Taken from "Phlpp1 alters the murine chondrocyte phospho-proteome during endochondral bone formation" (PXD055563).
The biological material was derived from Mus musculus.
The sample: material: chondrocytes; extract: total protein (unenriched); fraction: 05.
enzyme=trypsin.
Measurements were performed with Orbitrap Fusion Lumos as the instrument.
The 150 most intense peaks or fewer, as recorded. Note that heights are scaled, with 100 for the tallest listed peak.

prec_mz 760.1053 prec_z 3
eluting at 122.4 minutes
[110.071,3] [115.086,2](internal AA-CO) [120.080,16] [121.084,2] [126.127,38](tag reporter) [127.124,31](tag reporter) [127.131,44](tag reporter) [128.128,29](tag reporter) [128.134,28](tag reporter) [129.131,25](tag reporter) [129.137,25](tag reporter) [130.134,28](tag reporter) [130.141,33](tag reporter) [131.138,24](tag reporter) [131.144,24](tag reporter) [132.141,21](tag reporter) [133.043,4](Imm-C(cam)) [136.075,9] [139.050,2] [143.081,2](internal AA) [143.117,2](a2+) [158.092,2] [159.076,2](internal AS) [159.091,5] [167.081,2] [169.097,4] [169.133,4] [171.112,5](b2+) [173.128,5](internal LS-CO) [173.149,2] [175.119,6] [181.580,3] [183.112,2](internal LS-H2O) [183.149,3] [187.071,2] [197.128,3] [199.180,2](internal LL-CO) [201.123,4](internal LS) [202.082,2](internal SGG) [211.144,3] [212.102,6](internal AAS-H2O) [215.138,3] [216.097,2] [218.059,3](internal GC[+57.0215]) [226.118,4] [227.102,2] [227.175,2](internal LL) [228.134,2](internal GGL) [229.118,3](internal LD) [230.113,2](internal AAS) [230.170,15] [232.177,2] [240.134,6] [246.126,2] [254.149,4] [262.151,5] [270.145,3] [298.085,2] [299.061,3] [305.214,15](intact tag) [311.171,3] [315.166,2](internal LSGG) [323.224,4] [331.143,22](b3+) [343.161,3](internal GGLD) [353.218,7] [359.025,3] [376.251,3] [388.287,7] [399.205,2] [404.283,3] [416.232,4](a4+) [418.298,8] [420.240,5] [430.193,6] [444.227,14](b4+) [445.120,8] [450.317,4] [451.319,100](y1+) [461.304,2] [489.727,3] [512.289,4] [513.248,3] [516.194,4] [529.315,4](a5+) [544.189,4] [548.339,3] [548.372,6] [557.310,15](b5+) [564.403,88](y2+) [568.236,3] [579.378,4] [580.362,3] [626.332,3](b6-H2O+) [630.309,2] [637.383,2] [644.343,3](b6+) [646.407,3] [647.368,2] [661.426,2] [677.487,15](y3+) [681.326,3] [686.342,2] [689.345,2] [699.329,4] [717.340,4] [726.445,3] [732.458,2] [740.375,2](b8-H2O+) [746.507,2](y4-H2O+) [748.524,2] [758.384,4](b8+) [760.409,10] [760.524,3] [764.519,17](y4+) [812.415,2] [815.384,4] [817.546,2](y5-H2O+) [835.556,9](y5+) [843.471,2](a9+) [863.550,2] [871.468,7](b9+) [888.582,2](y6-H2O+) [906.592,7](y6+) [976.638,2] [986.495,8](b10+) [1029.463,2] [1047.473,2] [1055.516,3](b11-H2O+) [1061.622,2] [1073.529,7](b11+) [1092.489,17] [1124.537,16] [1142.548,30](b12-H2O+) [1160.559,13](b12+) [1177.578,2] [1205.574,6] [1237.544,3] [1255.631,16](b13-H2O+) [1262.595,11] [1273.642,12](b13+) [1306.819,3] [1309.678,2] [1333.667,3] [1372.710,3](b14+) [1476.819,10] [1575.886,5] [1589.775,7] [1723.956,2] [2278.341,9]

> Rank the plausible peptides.
IGC[+57.0215]LLSGGLDSSLVAASLLK[+304.2071] [almost certain]

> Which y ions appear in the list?
y1, y2, y3, y4, y5 and y6.

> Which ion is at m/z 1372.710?
The peak at m/z 1372.710 is the ion b14+, which here means the first 14 residues (IGCLLSGGLDSSLV), charge 1+.